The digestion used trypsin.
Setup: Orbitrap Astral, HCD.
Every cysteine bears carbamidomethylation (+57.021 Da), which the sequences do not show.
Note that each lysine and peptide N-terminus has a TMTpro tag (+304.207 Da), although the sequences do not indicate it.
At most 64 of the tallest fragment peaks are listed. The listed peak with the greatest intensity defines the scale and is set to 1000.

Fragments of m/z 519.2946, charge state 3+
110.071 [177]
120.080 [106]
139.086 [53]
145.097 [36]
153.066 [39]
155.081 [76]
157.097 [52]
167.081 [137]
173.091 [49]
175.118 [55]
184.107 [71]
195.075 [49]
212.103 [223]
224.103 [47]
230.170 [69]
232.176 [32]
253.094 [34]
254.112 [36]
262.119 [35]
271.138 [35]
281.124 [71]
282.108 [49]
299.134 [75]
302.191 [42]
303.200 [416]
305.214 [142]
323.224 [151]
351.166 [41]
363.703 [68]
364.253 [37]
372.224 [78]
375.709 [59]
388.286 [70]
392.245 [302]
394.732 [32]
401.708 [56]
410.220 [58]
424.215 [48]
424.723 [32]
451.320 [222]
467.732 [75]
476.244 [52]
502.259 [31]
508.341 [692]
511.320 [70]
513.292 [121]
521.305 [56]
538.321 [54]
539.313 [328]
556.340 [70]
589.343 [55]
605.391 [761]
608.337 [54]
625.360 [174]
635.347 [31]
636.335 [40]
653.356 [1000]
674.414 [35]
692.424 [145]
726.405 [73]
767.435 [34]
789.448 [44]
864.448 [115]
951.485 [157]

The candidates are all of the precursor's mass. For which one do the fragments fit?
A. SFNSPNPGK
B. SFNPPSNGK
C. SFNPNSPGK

Answer C: SFNPNSPGK.

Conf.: 99%
Fragment matches:
- 120.080: Imm-F
- 155.081: internal PG
- 184.107: internal NP-CO
- 212.103: internal NP
- 262.119: internal FN
- 281.124: internal PNS-H2O
- 299.134: internal PNS
- 303.200: y3 2+
- 305.214: whole tag
- 364.253: a1
- 392.245: b1
- 394.732: y5-H2O 2+
- 451.320: y1
- 508.341: y2
- 511.320: a2
- 513.292: prec-H2O 3+
- 521.305: b2-H2O
- 539.313: b2
- 605.391: y3
- 625.360: a3
- 635.347: b3-H2O
- 636.335: b3-NH3
- 653.356: b3
- 674.414: y4-H2O
- 692.424: y4
- 789.448: y5-NH3
- 864.448: b5
- 951.485: b6